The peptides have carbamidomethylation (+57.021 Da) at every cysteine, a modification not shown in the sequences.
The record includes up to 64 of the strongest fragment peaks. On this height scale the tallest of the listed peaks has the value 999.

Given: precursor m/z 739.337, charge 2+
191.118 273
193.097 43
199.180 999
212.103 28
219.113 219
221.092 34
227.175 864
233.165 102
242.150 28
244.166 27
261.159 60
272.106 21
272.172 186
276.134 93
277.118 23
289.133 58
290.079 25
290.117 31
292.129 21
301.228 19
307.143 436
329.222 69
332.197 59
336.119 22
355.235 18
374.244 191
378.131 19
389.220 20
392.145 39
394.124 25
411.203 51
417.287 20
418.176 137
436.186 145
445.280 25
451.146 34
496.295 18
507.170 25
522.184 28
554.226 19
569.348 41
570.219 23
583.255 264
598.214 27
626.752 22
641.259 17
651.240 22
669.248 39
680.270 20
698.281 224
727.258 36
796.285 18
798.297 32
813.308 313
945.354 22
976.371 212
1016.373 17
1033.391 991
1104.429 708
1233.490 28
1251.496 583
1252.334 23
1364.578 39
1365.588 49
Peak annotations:
m/z 191.118: internal FA-CO
m/z 193.097: internal GY-CO
m/z 199.180: a2
m/z 219.113: internal FA
m/z 221.092: internal GY
m/z 227.175: b2
m/z 233.165: internal LF-CO
m/z 261.159: internal LF
m/z 276.134: internal FAG
m/z 277.118: internal FE
m/z 289.133: y2-H2O
m/z 290.079: internal EC
m/z 290.117: y2-NH3
m/z 292.129: internal AGY
m/z 307.143: y2
m/z 332.197: internal LFA
m/z 336.119: internal GYD
m/z 374.244: b3
m/z 378.131: internal DDF
m/z 389.220: internal LFAG
m/z 392.145: internal DFE
m/z 394.124: internal YDD
m/z 417.287: a4
m/z 418.176: y3-H2O
m/z 436.186: y3
m/z 445.280: b4
m/z 451.146: internal GYDD
m/z 507.170: internal DDFE
m/z 583.255: y4
m/z 680.270: y5-H2O
m/z 698.281: y5
m/z 796.285: y6-NH3
m/z 813.308: y6
m/z 976.371: y7
m/z 1016.373: y8-NH3
m/z 1033.391: y8
m/z 1104.429: y9
m/z 1233.490: y10-H2O
m/z 1251.496: y10
m/z 1364.578: y11
m/z 1365.588: y11 iso1
Putative peptide: LLFAGYDDFECK, probability 99%
Mods: only the fixed ones | Formula: C68H96N14O21S | Monoisotopic mass: 1476.6595 Da | Intensity explained: 90% | Bonds covered: 10 of 11 | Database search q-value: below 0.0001 | Organism: Chaetomium thermophilum | Residues the ladder does not order: C11-K12

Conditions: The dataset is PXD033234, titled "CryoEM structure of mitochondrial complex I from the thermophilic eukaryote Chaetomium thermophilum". Sample organism: Thermochaetoides thermophila. Purified complex I reduced with TCEP, alkylated with IAA, digested on S-Trap, C18 desalted; nanoLC on 50 cm C18 column, 45 min gradient, Orbitrap Fusion Lumos data-dependent HCD. The sample: material: purified mitochondrial complex I. The protein sample was treated with trypsin for digestion. Run on Orbitrap Fusion Lumos, fragmented with HCD.